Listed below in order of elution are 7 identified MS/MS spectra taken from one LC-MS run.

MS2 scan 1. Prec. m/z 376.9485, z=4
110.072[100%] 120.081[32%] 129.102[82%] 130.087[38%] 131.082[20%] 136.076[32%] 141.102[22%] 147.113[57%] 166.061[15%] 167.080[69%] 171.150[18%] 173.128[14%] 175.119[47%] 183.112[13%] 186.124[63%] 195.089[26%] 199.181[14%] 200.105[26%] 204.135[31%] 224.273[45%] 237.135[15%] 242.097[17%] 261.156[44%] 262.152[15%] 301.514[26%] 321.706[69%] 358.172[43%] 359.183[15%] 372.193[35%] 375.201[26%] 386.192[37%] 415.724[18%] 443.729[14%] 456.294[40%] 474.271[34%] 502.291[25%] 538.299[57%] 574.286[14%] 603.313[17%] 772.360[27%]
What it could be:
#1 QMVVHGHIEVNGGK (90%)
Formula: C64H105N21O19S; Share of listed intensity explained: 47%
Fragment assignments:
imm. H 110.072
y1-H2O 129.102
y1-NH3 130.087
y3^2+ 131.082
y1 147.113
y2-H2O 186.124
y2 204.135
b2-H2O 242.097
y3 261.156
y4-NH3 358.172
y4 375.201
b7-H2O^2+ 386.192
y5 474.271
y6 603.313
b7-NH3 772.360

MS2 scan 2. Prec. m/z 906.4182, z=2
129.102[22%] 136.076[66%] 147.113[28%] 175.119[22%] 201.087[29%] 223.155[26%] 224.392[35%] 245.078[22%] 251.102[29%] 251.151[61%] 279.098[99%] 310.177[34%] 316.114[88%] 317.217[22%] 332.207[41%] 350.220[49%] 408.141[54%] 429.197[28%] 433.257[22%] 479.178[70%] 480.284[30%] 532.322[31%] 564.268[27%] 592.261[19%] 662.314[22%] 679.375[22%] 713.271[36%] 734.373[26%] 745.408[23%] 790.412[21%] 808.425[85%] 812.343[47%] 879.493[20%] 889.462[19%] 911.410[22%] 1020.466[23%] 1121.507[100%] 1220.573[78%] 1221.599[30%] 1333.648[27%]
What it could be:
#1 YDEALVTC[+57.0215]DQHAVYK (99%)
Formula: C79H118N20O27S; Share of listed intensity explained: 58%
Fragment assignments:
y1-H2O 129.102
imm. Y 136.076
y1 147.113
int EA 201.087
int DE 245.078
a2 251.102
b2 279.098
y2 310.177
int DEA 316.114
b3 408.141
int DEAL 429.197
b4 479.178
y4 480.284
a5 564.268
b5 592.261
y6 745.408
y8 1020.466
y9 1121.507
y10 1220.573
y11 1333.648

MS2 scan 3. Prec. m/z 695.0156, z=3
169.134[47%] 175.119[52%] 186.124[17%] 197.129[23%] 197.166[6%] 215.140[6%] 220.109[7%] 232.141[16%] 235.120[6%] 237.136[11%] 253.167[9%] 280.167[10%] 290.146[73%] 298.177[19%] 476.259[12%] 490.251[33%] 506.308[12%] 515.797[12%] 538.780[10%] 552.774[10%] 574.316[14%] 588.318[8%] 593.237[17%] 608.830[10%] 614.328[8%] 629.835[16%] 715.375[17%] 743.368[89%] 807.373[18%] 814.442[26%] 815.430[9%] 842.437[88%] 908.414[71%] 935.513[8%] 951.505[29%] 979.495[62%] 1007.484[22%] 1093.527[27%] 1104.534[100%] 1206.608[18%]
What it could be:
#1 LRESGAEVHPVTLTGMDDR (99%)
Formula: C86H143N27O31S; Share of listed intensity explained: 84%
Fragment assignments:
int PV-CO 169.134
y1 175.119
int PV 197.129
int TL 215.140
int HP 235.120
int VH 237.136
b2-NH3 253.167
int PVT-H2O 280.167
y2 290.146
int PVT 298.177
b9^2+ 490.251
b10^2+ 538.780
y10^2+ 552.774
b11^2+ 588.318
y5 593.237
b6 614.328
b12-H2O^2+ 629.835
a7 715.375
b7 743.368
y7 807.373
a8 814.442
b8 842.437
y8 908.414
a9 951.505
b9 979.495
y9 1007.484
y10 1104.534

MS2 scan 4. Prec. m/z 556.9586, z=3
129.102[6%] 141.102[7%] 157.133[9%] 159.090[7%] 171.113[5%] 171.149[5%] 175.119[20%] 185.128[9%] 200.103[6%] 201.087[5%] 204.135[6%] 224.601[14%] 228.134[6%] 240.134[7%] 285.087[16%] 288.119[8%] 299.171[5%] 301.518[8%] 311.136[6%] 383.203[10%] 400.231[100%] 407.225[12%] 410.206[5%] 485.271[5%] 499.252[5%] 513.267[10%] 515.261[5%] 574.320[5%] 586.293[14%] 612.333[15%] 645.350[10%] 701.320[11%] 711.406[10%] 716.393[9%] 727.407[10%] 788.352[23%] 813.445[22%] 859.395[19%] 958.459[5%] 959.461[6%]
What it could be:
#1 LAEAGAVVVASDADPQR (99%)
Formula: C70H117N21O26; Share of listed intensity explained: 64%
Fragment assignments:
a2 157.133
int AV 171.113
y1 175.119
b2 185.128
int AGA 200.103
int AE 201.087
int GAV 228.134
int AGAV 299.171
y3-NH3 383.203
y3 400.231
a6 485.271
b6 513.267
y4 515.261
y5 586.293
b7 612.333
y6 701.320
b8 711.406
y7 788.352
y8 859.395
y9 958.459
y9 13C 959.461

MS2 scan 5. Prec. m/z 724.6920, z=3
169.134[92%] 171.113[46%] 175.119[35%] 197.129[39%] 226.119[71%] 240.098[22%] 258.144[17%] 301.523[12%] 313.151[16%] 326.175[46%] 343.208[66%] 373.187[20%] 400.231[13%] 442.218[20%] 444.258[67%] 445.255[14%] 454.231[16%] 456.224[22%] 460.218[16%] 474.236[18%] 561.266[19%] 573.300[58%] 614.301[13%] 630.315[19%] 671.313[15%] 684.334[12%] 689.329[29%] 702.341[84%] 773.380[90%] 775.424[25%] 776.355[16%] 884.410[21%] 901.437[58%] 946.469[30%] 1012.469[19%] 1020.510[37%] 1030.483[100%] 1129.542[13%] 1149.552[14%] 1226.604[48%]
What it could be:
#1 AVSPQFTSQPVEQAEETPAR (99%)
Formula: C93H146N26O34; Share of listed intensity explained: 81%
Fragment assignments:
int PV-CO 169.134
b2 171.113
y1 175.119
int PV 197.129
int PQ 226.119
b3 258.144
int SPQ 313.151
y3 343.208
int PQF 373.187
y8-H2O^2+ 442.218
y4 444.258
int QPVE 454.231
int SPQF 460.218
int PQFT 474.236
int PQFTS 561.266
y5 573.300
y6-H2O 684.334
int PQFTSQ 689.329
y6 702.341
y7 773.380
y8-NH3 884.410
y8 901.437
b9 946.469
y9-H2O 1012.469
y9 1030.483
y10 1129.542
y11 1226.604

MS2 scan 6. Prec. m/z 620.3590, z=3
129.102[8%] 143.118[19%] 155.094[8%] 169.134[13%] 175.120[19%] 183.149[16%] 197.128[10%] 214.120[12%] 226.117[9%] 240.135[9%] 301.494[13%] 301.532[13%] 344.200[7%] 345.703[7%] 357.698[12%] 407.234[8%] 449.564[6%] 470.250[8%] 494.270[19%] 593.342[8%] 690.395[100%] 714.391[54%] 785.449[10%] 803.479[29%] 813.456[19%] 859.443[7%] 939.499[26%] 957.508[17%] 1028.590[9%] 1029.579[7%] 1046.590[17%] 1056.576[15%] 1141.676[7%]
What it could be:
#1 RTATVAGGVGSVLPVFTAR (90%)
Formula: C82H139N25O24; Share of listed intensity explained: 77%
Fragment assignments:
int PV-CO 169.134
y1 175.120
int PV 197.128
int GGV 214.120
int PVF 344.200
y6^2+ 345.703
b8^2+ 357.698
b9^2+ 407.234
b11-H2O^2+ 470.250
y4 494.270
y5 593.342
y6 690.395
b8 714.391
y7 803.479
b9 813.456
b11-H2O 939.499
b11 957.508
y10-H2O 1028.590
y10-NH3 1029.579
y10 1046.590
b12 1056.576

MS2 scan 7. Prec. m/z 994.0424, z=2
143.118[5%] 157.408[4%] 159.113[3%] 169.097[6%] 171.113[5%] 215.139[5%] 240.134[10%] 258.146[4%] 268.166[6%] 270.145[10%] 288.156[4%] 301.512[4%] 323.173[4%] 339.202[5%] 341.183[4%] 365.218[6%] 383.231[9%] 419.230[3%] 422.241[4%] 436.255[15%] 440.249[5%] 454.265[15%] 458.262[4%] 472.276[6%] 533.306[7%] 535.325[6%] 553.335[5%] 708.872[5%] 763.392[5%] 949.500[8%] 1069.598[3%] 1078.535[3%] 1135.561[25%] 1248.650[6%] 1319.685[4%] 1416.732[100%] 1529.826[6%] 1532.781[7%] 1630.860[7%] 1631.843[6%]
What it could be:
#1 AVSVTLPALGESVTEGTVTR (99%)
Formula: C85H147N23O31; Share of listed intensity explained: 73%
Fragment assignments:
a2 143.118
int PA 169.097
b2 171.113
int TL 215.139
b3-H2O 240.134
b3 258.146
int SVT-H2O 270.145
int SVT 288.156
b4-H2O 339.202
int TLPA 383.231
b5-H2O 440.249
b5 458.262
y5 533.306
b6-H2O 553.335
y14^2+ 708.872
y7 763.392
y9 949.500
y10 1078.535
y11 1135.561
y12 1248.650
y13 1319.685
y14 1416.732
y15 1529.826
y16 1630.860

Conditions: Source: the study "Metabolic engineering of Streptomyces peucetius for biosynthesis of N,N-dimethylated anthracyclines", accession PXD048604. Sample origin: Streptomyces peucetius subsp. caesius. Proteins were subjected to digestion with trypsin. The spectra come from Q Exactive HF, and fragmentation was by HCD.